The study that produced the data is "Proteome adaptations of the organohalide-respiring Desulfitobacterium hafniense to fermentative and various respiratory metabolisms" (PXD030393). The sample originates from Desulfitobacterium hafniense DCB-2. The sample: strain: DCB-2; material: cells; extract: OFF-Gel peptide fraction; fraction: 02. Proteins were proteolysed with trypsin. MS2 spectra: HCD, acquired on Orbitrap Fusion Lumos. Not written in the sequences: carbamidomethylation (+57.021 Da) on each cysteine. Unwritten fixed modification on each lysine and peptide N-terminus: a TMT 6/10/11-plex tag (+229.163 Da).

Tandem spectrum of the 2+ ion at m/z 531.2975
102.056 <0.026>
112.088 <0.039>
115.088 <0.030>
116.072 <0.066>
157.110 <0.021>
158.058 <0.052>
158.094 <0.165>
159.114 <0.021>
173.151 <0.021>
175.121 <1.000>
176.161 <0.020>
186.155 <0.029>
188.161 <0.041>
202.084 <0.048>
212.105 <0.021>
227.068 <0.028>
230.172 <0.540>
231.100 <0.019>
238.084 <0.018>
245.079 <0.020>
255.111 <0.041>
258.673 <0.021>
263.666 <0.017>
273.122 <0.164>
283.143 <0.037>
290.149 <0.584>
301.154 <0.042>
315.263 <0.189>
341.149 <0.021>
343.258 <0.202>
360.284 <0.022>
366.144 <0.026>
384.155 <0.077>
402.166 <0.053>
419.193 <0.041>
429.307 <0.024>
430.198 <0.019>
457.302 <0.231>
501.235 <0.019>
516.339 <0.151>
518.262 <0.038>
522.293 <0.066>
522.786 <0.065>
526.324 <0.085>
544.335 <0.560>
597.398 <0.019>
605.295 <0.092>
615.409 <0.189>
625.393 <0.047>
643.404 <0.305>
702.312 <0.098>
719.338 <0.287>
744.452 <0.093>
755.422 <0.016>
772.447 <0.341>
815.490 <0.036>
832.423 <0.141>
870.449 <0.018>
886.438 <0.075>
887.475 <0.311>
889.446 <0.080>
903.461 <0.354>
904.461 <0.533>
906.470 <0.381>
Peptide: INSVEDR - high
Modified residues: only the fixed ones; Theoretical neutral mass: 1060.5716 Da; Error: +8.3 ppm; Matched intensity: 74%; Bonds covered: 6 of 6; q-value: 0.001; Source protein: ResB family protein (Dhaf_3358, B8G2M6); Position in protein: 216-222; Measured neutral mass: 1060.580 Da; Order taken from the database: none
Assigned peaks: 102.06 is E immonium; 112.09 is R-NH3 immonium; 157.11 is y1-H2O; 158.09 is y1-NH3; 175.12 is y1; 202.08 is int NS; 227.07 is int ED-H2O; 230.17 is tag ion; 245.08 is int ED; 273.12 is y2-NH3; 283.14 is int NSV-H2O; 290.15 is y2; 301.15 is int NSV; 315.26 is a1; 343.26 is b1; 402.17 is y3-NH3; 419.19 is y3; 429.31 is a2; 430.20 is int NSVE; 457.30 is b2; 501.24 is y4-NH3; 516.34 is a3; 518.26 is y4; 522.29 is p-H2O 2+; 522.79 is p-NH3 2+; 526.32 is b3-H2O; 544.34 is b3; 605.30 is y5; 615.41 is a4; 625.39 is b4-H2O; 643.40 is b4; 702.31 is y6-NH3; 719.34 is y6; 744.45 is a5; 755.42 is b5-NH3; 772.45 is b5; 870.45 is b6-NH3; 887.48 is b6